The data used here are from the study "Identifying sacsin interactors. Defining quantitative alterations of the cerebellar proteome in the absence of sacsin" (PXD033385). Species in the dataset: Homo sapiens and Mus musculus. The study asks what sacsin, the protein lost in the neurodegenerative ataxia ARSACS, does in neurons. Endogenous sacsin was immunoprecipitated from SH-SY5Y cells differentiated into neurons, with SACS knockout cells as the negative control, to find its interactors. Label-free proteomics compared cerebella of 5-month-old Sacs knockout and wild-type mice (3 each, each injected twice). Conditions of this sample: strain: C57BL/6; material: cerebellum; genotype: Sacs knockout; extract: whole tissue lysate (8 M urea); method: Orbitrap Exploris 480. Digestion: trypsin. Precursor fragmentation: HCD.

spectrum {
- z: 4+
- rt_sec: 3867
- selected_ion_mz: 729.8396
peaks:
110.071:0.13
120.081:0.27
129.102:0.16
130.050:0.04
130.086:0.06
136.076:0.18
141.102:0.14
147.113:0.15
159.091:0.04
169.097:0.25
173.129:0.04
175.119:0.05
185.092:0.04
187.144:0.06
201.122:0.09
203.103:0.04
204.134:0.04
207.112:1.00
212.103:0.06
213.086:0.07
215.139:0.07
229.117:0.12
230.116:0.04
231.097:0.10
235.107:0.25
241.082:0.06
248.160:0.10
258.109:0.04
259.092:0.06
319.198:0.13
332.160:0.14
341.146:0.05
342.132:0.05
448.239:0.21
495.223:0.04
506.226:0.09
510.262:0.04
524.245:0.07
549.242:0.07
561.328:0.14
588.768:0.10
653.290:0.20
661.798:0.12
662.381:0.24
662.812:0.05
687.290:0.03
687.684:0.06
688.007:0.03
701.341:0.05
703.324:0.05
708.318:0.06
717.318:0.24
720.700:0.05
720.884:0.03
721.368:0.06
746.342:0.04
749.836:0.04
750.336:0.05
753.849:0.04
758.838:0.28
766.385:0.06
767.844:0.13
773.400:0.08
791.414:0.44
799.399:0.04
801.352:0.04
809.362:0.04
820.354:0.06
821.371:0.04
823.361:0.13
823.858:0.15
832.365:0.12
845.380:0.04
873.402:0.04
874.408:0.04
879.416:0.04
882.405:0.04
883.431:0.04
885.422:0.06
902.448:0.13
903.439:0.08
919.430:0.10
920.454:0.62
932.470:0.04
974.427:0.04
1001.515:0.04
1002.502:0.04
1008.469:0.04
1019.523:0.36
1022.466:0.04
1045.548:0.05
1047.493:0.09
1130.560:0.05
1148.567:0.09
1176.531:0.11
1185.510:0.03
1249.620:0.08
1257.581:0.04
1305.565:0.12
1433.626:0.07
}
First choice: SFPAYYTSHVQEEQTEVEETIEATK
How sure: confident, 99%
Also possible: -
Formula: C128H190N30O48
Precursor error: -1.9 ppm
Share of listed intensity explained: 62%
Precursor neutral mass: 2915.329 Da
Order taken from the database: S1-F2, Y5-V10, Q11-Q14
Fragment ions:
110.071  H immonium
120.081  F immonium
129.102  y1-H2O
130.086  y1-NH3
136.076  Y immonium
141.102  int. PA-CO
147.113  y1
169.097  int. PA
187.144  int. TI-CO
201.122  int. EV-CO
203.103  int. TE-CO
207.112  a2
213.086  int. TE-H2O
215.139  int. TI
229.117  int. EV
231.097  int. TE
235.107  b2
241.082  int. EE-H2O
248.160  y2
258.109  int. QE
259.092  int. EE
319.198  y3
332.160  b3
448.239  y4
495.223  int. PAYY
510.262  y9(2+)
561.328  y5
662.381  y6
773.400  y7-H2O
791.414  y7
873.402  y15-H2O(2+)
882.405  y15(2+)
902.448  y8-H2O
903.439  y8-NH3
920.454  y8
1001.515  y9-H2O
1002.502  y9-NH3
1019.523  y9
1130.560  y10-H2O
1148.567  y10
1249.620  y11
1257.581  y21(2+)